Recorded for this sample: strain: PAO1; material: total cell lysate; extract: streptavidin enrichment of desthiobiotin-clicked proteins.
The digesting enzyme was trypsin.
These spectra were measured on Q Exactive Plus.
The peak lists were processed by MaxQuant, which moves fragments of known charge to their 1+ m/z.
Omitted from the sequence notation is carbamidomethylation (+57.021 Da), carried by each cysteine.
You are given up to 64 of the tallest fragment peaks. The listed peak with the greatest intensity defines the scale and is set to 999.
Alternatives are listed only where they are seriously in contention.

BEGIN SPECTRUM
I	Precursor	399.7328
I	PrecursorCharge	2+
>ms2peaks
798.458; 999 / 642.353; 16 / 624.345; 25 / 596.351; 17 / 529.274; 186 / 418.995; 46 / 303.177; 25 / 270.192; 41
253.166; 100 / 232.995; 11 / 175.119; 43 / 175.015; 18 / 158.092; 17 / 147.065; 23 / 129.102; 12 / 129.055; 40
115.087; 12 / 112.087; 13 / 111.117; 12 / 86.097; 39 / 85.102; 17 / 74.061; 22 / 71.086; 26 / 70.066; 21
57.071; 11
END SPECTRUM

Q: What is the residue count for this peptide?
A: Length: 7 residues.

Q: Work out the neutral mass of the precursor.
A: Taking the proton mass 1.00728 off the m/z and then multiplying by 2 gives 797.451 Da.

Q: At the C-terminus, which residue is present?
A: R = arginine.

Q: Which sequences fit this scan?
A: {"LRPEGAR": "90%"}

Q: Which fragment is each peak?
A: 70.066 immonium P | 86.097 immonium L/I | 112.087 immonium R-NH3 | 158.092 y1-NH3 | 175.119 y1 | 253.166 b2-NH3 | 270.192 b2 | 303.177 y3 | 529.274 y5 | 596.351 a6 | 624.345 b6 | 798.458 prec

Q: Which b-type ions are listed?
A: b2 and b6.